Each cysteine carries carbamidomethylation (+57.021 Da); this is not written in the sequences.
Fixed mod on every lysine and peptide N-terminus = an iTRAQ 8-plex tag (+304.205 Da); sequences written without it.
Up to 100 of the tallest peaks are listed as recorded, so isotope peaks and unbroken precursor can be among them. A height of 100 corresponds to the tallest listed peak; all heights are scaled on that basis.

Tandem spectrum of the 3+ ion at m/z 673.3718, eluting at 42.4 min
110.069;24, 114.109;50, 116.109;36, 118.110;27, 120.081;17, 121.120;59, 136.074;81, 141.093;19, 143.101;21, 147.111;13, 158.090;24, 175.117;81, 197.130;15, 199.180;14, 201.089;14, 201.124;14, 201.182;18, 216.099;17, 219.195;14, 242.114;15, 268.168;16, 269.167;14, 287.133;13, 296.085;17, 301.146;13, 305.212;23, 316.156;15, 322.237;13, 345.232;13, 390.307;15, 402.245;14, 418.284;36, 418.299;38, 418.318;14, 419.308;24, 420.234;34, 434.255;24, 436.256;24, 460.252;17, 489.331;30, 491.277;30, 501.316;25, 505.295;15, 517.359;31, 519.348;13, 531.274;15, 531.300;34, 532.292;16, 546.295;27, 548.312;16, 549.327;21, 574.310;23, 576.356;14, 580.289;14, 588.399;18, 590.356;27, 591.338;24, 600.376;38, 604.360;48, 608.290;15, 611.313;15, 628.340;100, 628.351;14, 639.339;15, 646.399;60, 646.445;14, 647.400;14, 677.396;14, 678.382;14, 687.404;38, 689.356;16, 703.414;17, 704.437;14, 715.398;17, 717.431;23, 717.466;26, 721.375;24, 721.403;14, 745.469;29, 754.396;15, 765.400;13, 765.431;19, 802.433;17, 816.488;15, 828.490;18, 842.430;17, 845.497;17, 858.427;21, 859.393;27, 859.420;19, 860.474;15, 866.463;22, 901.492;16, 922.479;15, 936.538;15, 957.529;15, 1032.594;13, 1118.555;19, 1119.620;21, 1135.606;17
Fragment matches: 175.117 is y1 +R, 402.245 is y3 +IN, 501.316 is y4 +V, 600.376 is y5 +V, 715.398 is y6 +D, 828.490 is y7 +I, 957.529 is y8 +E, 765.400 is y14(2+), 418.299 is b1 +L, 489.331 is b2 +A, 588.399 is b3 +V, 717.431 is b4 +E, 158.090 is y1-17, 390.307 is a1, 305.212 is tag ion, 114.109 is reporter ion, 116.109 is reporter ion, 118.110 is reporter ion, 121.120 is reporter ion
Potential peptides: {"LAVEDGATEIDVVINR": "firm"}
Formula: C80[13C]7H148N23[15N]O30
Monoisotopic mass: 2017.0998 Da
Share of listed intensity explained: 25%
Bonds covered: 11 of 15
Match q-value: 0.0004
Protein match: deoxyribose-phosphate aldolase (DERA, A0ABI7Z4I7)
Precursor neutral mass: 2017.094 Da

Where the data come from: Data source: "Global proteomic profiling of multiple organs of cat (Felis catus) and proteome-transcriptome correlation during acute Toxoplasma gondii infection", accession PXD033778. The sample under study is from Felis catus. Tissue lysed in urea/thiourea, trypsin digestion, 8-plex iTRAQ labelling, SCX into 20 fractions, nanoLC on C18, TripleTOF 5600 data-dependent acquisition. Recorded for this sample: time: 7 days post-infection. Proteins were cut into peptides with trypsin. Mass spectrometer: TripleTOF 5600.